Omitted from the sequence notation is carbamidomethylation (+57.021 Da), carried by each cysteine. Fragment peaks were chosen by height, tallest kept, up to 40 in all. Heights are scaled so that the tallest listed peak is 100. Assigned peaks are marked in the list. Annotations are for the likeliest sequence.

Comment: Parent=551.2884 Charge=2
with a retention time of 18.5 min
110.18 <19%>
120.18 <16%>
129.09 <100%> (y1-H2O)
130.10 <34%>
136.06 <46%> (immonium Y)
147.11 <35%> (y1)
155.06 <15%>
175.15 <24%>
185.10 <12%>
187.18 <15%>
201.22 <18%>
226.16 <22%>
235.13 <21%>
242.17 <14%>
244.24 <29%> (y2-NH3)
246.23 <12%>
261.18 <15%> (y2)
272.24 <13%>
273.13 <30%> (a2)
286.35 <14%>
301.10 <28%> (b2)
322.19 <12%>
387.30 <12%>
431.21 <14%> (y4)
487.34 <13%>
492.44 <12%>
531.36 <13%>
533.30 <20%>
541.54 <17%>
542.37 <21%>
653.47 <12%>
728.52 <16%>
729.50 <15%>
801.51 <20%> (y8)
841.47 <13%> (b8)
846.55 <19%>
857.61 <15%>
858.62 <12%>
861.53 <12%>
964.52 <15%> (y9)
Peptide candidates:
- HYGALEGLNK (prob. 99%)
Modified residues: none | Mass error: +0.7 ppm | Precursor neutral mass: 1100.562 Da | Order not fixed by the main ion series: G3-E6, G7-L8

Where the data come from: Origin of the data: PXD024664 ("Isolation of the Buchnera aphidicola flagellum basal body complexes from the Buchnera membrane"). This sample is of Buchnera aphidicola str. APS (Acyrthosiphon pisum) origin. Sample conditions: strain: APS (symbiont of Acyrthosiphon pisum); material: Buchnera cells isolated from pea aphids; host: Acyrthosiphon pisum line LSR1, 4th instar. Cleavage enzyme: trypsin. The peptides were measured on Orbitrap Fusion. The fragment scans are low resolution (about ±0.5 m/z).